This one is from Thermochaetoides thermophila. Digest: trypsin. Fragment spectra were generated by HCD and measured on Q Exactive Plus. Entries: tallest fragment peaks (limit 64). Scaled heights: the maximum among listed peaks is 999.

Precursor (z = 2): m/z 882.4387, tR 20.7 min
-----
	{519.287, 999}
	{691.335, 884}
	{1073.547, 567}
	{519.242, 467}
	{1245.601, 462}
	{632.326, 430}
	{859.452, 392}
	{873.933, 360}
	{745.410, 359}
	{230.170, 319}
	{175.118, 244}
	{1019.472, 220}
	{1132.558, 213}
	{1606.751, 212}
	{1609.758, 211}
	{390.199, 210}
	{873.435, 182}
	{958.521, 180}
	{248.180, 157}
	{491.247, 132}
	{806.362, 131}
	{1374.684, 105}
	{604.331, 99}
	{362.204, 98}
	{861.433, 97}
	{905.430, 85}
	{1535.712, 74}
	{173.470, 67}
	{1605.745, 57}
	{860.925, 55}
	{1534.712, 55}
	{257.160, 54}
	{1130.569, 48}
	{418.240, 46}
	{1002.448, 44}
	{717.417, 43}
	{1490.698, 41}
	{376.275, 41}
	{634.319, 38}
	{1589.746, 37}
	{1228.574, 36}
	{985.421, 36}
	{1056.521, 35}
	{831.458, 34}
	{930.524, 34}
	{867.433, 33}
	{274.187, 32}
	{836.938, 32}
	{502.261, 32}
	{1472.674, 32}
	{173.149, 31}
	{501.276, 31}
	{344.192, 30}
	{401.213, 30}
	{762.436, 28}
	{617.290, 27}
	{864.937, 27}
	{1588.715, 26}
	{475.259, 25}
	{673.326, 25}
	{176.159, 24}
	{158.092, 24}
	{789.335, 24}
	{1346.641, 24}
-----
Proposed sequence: (+229.16)-C(+57.02)ELLNVDGDTGSVR - near certain, 99%
Modifications: a TMT 6/10/11-plex tag on the N-terminus and carbamidomethylation on C1
Chemical formula: C69[13C]4H123N20[15N]O27S
Precursor mass error: -5.3 ppm
Explained intensity: 86%
Bond coverage: 12 of 13
From protein: Putative thioredoxin protein (CTHT_0073130, G0SHR8)
Protein positions: 153-166
Taxon: Chaetomium thermophilum
Observed mass: 1762.863 Da
Residues whose order the peaks leave open: G11-S12
What each peak is:
-----
	{519.287, 999} (y5+)
	{691.335, 884} (y7+)
	{1073.547, 567} (b7+)
	{519.242, 467} (b2+)
	{1245.601, 462} (b9+)
	{632.326, 430} (b3+)
	{859.452, 392} (b5+)
	{873.933, 360} (parent-NH3++)
	{745.410, 359} (b4+)
	{230.170, 319} (whole tag)
	{175.118, 244} (y1+)
	{1019.472, 220} (y10+)
	{1132.558, 213} (y11+)
	{1606.751, 212} (n/a)
	{1609.758, 211} (n/a)
	{390.199, 210} (b1+)
	{873.435, 182} (parent-H2O++)
	{958.521, 180} (b6+)
	{248.180, 157} (n/a)
	{491.247, 132} (a2+)
	{806.362, 131} (y8+)
	{1374.684, 105} (y13+)
	{604.331, 99} (a3+)
	{362.204, 98} (a1+)
	{861.433, 97} (n/a)
	{905.430, 85} (y9+)
	{1535.712, 74} (n/a)
	{173.470, 67} (n/a)
	{1605.745, 57} (n/a)
	{860.925, 55} (n/a)
	{1534.712, 55} (n/a)
	{257.160, 54} (y2-NH3+)
	{1130.569, 48} (b8+)
	{418.240, 46} (y4+)
	{1002.448, 44} (y10-NH3+)
	{717.417, 43} (a4+)
	{1490.698, 41} (b12+)
	{376.275, 41} (n/a)
	{634.319, 38} (y6+)
	{1589.746, 37} (n/a)
	{1228.574, 36} (b9-NH3+)
	{985.421, 36} (n/a)
	{1056.521, 35} (b7-NH3+)
	{831.458, 34} (a5+)
	{930.524, 34} (a6+)
	{867.433, 33} (n/a)
	{274.187, 32} (y2+)
	{836.938, 32} (n/a)
	{502.261, 32} (y5-NH3+)
	{1472.674, 32} (b12-H2O+)
	{173.149, 31} (n/a)
	{501.276, 31} (y5-H2O+)
	{344.192, 30} (y3-NH3+)
	{401.213, 30} (y4-NH3+)
	{762.436, 28} (n/a)
	{617.290, 27} (y6-NH3+)
	{864.937, 27} (n/a)
	{1588.715, 26} (n/a)
	{475.259, 25} (n/a)
	{673.326, 25} (y7-H2O+)
	{176.159, 24} (n/a)
	{158.092, 24} (y1-NH3+)
	{789.335, 24} (y8-NH3+)
	{1346.641, 24} (b10+)
-----